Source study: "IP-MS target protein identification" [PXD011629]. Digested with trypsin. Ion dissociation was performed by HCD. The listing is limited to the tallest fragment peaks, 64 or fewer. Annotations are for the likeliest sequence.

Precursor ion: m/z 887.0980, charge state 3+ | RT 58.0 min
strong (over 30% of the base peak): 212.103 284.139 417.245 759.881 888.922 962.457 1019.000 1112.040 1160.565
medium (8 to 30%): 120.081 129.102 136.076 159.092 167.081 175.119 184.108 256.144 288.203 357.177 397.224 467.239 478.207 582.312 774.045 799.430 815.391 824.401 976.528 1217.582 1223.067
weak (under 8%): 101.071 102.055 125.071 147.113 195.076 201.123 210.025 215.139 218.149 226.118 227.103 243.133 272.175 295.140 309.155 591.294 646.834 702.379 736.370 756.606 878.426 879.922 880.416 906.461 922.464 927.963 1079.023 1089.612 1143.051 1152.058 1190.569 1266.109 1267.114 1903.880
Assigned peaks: [(175.12, "y1"), (288.20, "y2"), (417.25, "y3"), (906.46, "y8"), (582.31, "y10++"), (646.83, "y11++"), (759.88, "y13++"), (824.40, "y14++"), (888.92, "y15++"), (1019.00, "y17++"), (1112.04, "y18++"), (1160.57, "y19++"), (1217.58, "y20++"), (1266.11, "y21++"), (226.12, "b3"), (736.37, "b7"), (962.46, "b17++"), (815.39, "y14-H2O++"), (879.92, "y15-H2O++"), (880.42, "y15-NH3++"), (1152.06, "y19-NH3++"), (101.07, "a2"), (184.11, "internal-PN-CO"), (212.10, "internal-PN"), (215.14, "internal-EI-CO"), (227.10, "internal-EP"), (243.13, "internal-EI"), (256.14, "internal-PW-CO"), (284.14, "internal-PW"), (309.16, "internal-PNP"), (397.22, "internal-PWL"), (102.06, "imm E"), (120.08, "imm F"), (159.09, "imm W")]
Best match: GAPNPWLFEEPEETRGLGFDEIR, probability 99%
Modified residues: none; Elemental formula: C120H175N31O38; Intensity explained: 78%; Bond coverage: 16 of 22; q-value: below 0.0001